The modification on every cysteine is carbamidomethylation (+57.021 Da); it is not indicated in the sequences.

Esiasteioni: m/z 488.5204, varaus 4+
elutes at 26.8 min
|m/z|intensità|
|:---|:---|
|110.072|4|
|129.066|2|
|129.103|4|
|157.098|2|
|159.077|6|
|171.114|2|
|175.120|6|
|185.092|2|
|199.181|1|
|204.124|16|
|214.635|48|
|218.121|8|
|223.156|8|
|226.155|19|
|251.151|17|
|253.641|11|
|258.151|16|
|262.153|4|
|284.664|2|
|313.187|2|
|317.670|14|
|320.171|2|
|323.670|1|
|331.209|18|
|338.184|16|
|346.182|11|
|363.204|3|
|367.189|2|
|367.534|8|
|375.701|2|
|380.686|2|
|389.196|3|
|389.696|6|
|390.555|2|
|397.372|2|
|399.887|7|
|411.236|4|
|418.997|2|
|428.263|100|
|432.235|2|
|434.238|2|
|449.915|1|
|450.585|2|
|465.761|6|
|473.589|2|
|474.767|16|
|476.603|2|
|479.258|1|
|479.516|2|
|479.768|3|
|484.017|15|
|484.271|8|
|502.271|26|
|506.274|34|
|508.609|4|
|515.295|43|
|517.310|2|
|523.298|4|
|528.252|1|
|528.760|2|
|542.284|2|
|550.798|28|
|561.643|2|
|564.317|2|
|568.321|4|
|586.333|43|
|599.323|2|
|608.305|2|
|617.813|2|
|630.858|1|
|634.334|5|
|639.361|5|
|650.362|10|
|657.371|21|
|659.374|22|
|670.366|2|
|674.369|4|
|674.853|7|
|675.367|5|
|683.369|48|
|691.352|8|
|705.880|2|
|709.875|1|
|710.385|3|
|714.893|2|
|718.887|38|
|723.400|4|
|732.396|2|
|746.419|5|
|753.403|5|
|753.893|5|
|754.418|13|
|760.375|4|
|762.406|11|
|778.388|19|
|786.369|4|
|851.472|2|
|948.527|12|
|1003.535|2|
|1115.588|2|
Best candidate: HISPAQGSPKPPPAASPGVR
Estimated probability: 0.99
Molecular formula: C86H139N27O25 | Precursor error: +4.6 ppm | Source protein: Transcription factor EB (TFEB, P19484) | Protein's organism: Homo sapiens | Neutral mass: 1950.052 Da
Marked peaks: 175.120 is y1 +R, 331.209 is y3 +GV, 428.263 is y4 +P, 214.635 is y4²⁺, 515.295 is y5 +S, 258.151 is y5²⁺, 586.333 is y6 +A, 657.371 is y7 +A, 754.418 is y8 +P, 851.472 is y9 +P, 948.527 is y10 +P, 474.767 is y10²⁺, 630.858 is y13²⁺ +SPK, 659.374 is y14²⁺ +G, 723.400 is y15²⁺ +Q, 251.151 is b2 +HI, 338.184 is b3 +S, 218.121 is b4²⁺ +P, 506.274 is b5 +A, 253.641 is b5²⁺, 634.334 is b6 +Q, 317.670 is b6²⁺, 691.352 is b7 +G, 346.182 is b7²⁺, 778.388 is b8 +S, 389.696 is b8²⁺, 1003.535 is b10 +PK, 502.271 is b10²⁺, 550.798 is b11²⁺ +P, 367.534 is b11³⁺, 599.323 is b12²⁺ +P, 399.887 is b12³⁺, 432.235 is b13³⁺ +P, 683.369 is b14²⁺ +A, 718.887 is b15²⁺ +A, 762.406 is b16²⁺ +S, 508.609 is b16³⁺, 411.236 is y4-NH3, 568.321 is y6-H2O, 284.664 is y6-H2O²⁺, 639.361 is y7-H2O, 465.761 is y10-H2O²⁺, 650.362 is y14-H2O²⁺, 714.893 is y15-NH3²⁺, 320.171 is b3-H2O, 760.375 is b8-H2O, 380.686 is b8-H2O²⁺, 542.284 is b11-NH3²⁺, 674.369 is b14-H2O²⁺, 674.853 is b14-NH3²⁺, 709.875 is b15-H2O²⁺, 753.403 is b16-H2O²⁺, 753.893 is b16-NH3²⁺, 223.156 is a2, 484.017 is precursor-H2O⁴⁺, 129.103 is internal-GV-CO, 157.098 is internal-GV, 159.077 is internal-AS, 185.092 is internal-SP, 226.155 is internal-PK, 313.187 is internal-SPK, 363.204 is internal-PPPA, 434.238 is internal-PPPAA, 110.072 is immonium H, 484.271 is precursor-H2O⁴⁺ isotope

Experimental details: Organism of origin: Homo sapiens. Method used for fragmentation: HCD.